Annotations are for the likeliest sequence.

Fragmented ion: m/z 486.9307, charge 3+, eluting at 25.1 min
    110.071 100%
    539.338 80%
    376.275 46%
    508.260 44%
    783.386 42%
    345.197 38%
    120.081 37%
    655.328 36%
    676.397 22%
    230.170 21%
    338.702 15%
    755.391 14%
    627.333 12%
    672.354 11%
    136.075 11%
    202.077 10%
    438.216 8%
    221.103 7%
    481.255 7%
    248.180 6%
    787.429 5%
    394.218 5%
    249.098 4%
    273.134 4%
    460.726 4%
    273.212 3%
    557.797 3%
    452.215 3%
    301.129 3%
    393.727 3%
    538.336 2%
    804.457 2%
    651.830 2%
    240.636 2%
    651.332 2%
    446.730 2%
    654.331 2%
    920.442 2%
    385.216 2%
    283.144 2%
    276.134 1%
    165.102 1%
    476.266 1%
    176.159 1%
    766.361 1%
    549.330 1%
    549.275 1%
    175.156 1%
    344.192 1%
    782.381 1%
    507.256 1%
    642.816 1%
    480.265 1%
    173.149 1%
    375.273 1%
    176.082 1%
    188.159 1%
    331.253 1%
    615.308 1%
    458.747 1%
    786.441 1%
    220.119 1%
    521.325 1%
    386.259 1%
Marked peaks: 376.275 y1 +K[TMT6plex], 539.338 y2 +Y, 676.397 y3 +H, 338.702 y3++, 804.457 y4 +Q, 476.266 y5++ +F, 557.797 y6++ +Y, 345.197 b1 +[TMT6plex]-N[Deamidated], 508.260 b2 +Y, 655.328 b3 +F, 783.386 b4 +Q, 920.442 b5 +H, 460.726 b5++, 521.325 y2-H2O, 786.441 y4-H2O, 787.429 y4-NH3, 394.218 y4-NH3++, 766.361 b4-NH3, 452.215 b5-NH3++, 480.265 a2, 627.333 a3, 755.391 a4, 481.255 parent-NH3+++, 273.134 internal-HY-CO, 276.134 internal-FQ, 301.129 internal-HY, 110.071 immonium H, 120.081 immonium F, 136.075 immonium Y, 230.170 whole tag
Possible peptides:
1. [TMT6plex]-N[Deamidated]YFQHYK[TMT6plex] 99%
Mods: a TMT 6/10/11-plex tag on the N-terminus, deamidation on N1 and a TMT 6/10/11-plex tag on K7
Calculated monoisotopic mass: 1457.7709 Da
Intensity explained: 86%
Bond coverage: 6 of 6
Observed mass: 1457.770 Da
Stretches of unproven order: none

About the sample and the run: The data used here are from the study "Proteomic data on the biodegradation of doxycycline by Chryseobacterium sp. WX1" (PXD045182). Sampled organism(s): Chryseobacterium sp. P567. Conditions of this sample: strain: WX1; material: cells; time: 24 h; medium: doxycycline degradation medium. Protein digestion was performed with trypsin. Fragmentation: HCD; instrument: Orbitrap Exploris 480.